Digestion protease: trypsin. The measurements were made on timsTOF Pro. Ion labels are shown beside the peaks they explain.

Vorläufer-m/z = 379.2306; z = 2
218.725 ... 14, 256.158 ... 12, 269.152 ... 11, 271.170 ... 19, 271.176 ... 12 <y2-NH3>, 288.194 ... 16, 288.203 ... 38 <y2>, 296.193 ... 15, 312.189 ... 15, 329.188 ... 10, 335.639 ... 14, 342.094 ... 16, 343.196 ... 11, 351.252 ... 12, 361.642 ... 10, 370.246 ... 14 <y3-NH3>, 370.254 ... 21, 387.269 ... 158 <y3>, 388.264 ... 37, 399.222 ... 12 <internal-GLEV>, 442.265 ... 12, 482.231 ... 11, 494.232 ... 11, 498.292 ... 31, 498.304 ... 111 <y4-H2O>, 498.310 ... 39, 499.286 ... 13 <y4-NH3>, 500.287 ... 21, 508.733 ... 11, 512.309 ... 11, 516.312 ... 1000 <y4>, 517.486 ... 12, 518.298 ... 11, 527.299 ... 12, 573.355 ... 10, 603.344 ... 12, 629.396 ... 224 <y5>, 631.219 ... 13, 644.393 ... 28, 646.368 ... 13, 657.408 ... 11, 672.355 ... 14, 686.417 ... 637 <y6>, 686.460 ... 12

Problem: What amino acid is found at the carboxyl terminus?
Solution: R, arginine.

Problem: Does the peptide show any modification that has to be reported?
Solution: No, there is none to report.

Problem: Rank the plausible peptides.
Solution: AGLEVLR
Match confidence: 99%

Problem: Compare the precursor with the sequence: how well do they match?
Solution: With a calculated m/z of 379.2320, the error comes to -3.6 ppm.

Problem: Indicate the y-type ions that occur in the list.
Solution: y2, y3, y4, y5 and y6.

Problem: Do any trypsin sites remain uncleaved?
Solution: There are none.

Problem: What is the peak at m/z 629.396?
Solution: m/z 629.396 = y5; the last 5 residues (LEVLR), charge 1+.